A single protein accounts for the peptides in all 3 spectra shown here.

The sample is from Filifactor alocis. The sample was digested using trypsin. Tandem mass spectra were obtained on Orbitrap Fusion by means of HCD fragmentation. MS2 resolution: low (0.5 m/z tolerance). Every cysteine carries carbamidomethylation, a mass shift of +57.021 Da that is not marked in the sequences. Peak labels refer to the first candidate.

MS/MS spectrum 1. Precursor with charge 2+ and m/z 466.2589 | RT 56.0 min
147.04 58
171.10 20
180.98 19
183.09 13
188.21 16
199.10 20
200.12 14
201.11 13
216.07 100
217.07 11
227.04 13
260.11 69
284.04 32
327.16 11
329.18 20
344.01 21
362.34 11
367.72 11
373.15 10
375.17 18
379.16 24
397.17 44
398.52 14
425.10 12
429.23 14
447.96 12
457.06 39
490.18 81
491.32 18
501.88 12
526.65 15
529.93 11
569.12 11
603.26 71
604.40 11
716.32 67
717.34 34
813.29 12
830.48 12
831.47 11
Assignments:
147.04	y1 +K
260.11	y2 +I
375.17	y3 +D
490.18	y4 +D
603.26	y5 +I
716.32	y6 +L
830.48	y7 +N
216.07	b2 +TN
329.18	b3 +L
199.10	b2-NH3
425.10	b4-NH3
457.06	p-H2O²⁺
491.32	y4 isotope
604.40	y5 isotope
717.34	y6 isotope
Match: TNLIDDIK
Assignment confidence: 99%
Close rivals: none

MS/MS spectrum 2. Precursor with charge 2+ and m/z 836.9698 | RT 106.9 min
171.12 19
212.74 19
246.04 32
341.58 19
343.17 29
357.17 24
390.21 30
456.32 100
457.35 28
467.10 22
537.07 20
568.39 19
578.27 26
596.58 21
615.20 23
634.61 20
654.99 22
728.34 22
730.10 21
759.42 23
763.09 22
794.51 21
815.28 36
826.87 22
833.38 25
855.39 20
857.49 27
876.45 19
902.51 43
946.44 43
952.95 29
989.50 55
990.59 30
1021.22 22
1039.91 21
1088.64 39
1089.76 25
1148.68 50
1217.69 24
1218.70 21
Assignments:
456.32	y4
902.51	y8
989.50	y9 +S
1088.64	y10 +V
343.17	b3 +DLN
568.39	b5-NH3
1217.69	y11 or b11
457.35	y4 isotope
990.59	y9 isotope
1089.76	y10 isotope
Match: DLNLEVSSFLVPALR
Assignment confidence: 99%
Close rivals: none

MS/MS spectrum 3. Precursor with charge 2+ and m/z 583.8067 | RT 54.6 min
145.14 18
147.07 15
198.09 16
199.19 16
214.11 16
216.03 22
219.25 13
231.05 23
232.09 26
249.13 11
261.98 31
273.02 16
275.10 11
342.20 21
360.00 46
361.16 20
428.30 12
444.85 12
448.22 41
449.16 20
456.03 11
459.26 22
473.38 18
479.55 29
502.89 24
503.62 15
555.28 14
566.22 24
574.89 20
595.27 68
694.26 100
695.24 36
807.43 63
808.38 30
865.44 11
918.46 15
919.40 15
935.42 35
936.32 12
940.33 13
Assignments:
147.07	y1 +K
261.98	y2 +D
448.22	y4 +SV
595.27	y5 +F
694.26	y6 +V
807.43	y7 +I
935.42	y8 +Q
145.14	b2 +SG
232.09	b3 +S
360.00	b4 +Q
473.38	b5 +I
918.46	y8-NH3
214.11	b3-H2O
342.20	b4-H2O
456.03	b5-NH3
555.28	b6-NH3
574.89	p-H2O²⁺
695.24	y6 isotope
808.38	y7 isotope
936.32	y8 isotope
Match: SGSQIVFSVDK
Assignment confidence: 99%
Close rivals: none

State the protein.
N-acetylmuramoyl-L-alanine amidase (HMPREF0389_00695, D6GPS2).

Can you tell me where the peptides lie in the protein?
TNLIDDIK (212-219), SGSQIVFSVDK (293-303), DLNLEVSSFLVPALR (393-407).

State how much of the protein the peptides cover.
Residues covered: 34; residues in the protein: 544; coverage: 6%.